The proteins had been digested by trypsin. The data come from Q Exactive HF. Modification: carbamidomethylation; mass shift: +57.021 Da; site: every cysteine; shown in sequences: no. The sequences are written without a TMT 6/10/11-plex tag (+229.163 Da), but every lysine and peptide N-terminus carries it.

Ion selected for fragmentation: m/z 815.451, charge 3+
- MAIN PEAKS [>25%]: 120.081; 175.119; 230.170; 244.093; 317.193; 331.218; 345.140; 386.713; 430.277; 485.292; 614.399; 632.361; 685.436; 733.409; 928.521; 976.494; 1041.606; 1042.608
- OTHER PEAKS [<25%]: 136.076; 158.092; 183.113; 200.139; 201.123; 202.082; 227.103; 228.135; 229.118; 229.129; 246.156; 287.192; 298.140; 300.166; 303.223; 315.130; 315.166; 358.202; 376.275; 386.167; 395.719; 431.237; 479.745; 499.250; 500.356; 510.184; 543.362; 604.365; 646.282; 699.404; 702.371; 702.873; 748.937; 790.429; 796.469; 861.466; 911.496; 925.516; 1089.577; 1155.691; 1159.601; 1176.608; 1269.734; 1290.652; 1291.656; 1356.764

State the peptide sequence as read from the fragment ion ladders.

Precursor neutral mass is 2443.331 Da (m/z 815.451, charge state 3+).

The y series is read from the C-terminus and starts from water plus a proton (19.018):
y1 175.119: +156.101 = R
y2 246.156: +71.037 = A
y3 317.193: +71.037 = A
y4 430.277: +113.084 = L/I
y5 543.362: +113.085 = L/I
y6 614.399: +71.037 = A
y7 685.436: +71.037 = A
y9 928.521: +243.085 = maybe D + Q, or E + N, or G + W; order not shown
y10 1041.606: +113.085 = L/I
MH+ exceeds the last y ion by 1402.73, corresponding to a gap of unknown composition

Beginning at a proton (1.007), read the b ions from the N-terminus:
b1 331.218: +330.211 = T with the terminal +229.16
b3 485.292: +154.074 = maybe G + P; order not shown
b4 632.361: +147.069 = F
b5 733.409: +101.048 = T
b6 790.429: +57.020 = G
b7 861.466: +71.037 = A
b8 976.494: +115.028 = D
b9 1089.577: +113.083 = L/I
b10 1176.608: +87.031 = S
b11 1290.652: +114.044 = N

Between the cleavages of b 1290.652 and y 1041.606, by the precursor mass: 113.09 = L/I

So far the sequence reads T[gap 154.074]FTGADLSNLL[gap 243.085]AALLAAR, with masses in place of the unread parts. L stands for leucine or isoleucine, which have the same mass.

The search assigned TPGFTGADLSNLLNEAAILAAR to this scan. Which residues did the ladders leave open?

Gap 154.074 -> PG (154.074)
Gap 243.085 -> NE (243.086)
Total: 2443.327 Da calculated, 2443.331 Da from the precursor.

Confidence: 0.99
Fragment assignments: 120.081 F immonium, 158.092 y1-NH3, 175.119 y1, 183.113 internal LS-H2O, 200.139 internal NL-CO, 201.123 internal LS, 202.082 internal SN, 228.135 internal NL, 229.118 internal DL, 229.129 y2-NH3, 230.170 intact tag, 244.093 internal NE, 246.156 y2, 300.166 y3-NH3, 303.223 a1, 315.130 internal NEA, 315.166 internal LSN, 317.193 y3, 331.218 b1, 345.140 internal TGAD, 386.167 internal NEAA, 430.277 y4, 485.292 b3, 543.362 y5, 604.365 a4, 614.399 y6, 632.361 b4, 685.436 y7, 733.409 b5, 790.429 b6, 796.469 y8-H2O, 861.466 b7, 911.496 y9-NH3, 928.521 y9, 976.494 b8, 1041.606 y10, 1042.608 y10 isotope, 1089.577 b9, 1176.608 b10, 1290.652 b11, 1291.656 b11 isotope